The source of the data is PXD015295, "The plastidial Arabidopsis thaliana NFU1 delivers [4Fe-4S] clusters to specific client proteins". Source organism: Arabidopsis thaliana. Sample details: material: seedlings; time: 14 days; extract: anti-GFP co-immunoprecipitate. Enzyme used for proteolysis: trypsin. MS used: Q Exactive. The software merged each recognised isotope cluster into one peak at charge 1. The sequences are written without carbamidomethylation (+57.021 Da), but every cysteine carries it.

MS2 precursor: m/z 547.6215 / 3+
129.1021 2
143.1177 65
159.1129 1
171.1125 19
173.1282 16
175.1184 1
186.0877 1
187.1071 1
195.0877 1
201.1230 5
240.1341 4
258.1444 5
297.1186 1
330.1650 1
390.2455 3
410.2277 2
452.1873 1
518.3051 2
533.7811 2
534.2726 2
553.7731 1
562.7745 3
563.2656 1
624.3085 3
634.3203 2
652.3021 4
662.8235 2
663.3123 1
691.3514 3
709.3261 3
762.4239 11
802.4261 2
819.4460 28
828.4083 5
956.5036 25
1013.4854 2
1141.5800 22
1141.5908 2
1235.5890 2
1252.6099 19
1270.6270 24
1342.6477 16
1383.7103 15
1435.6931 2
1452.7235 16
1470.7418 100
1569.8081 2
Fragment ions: y3 390.2455, y4 518.3051, y6 762.4239, y7 819.4460, y7^2+ 410.2277, y8 956.5036, y10 1141.5908, y11 1270.6270, y12 1383.7103, y13 1470.7418, y14 1569.8081, b2 171.1125, b3 258.1444, y1-18 129.1021, y7-17 802.4261, y9-18^2+ 533.7811, y9-17^2+ 534.2726, y11-18 1252.6099, y13-18 1452.7235, b3-18 240.1341, a2 143.1177, int VS-28 159.1129, int SL-28 173.1282, int GQ 186.0877, int VS 187.1071, int HG 195.0877, int SL 201.1230, int SLQ[Deamidated] 330.1650, int Q[Deamidated]GQH 452.1873
Best match: AVSLQ[Deamidated]GQHGPFQSRK, probability 95%
Mods: deamidation on Q5
Formula: C71H113N23O22
Calculated monoisotopic mass: 1639.8431 Da
Matched intensity: 84%
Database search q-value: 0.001
Residues the ladder does not order: G6-Q7, P10-F11, S13-K15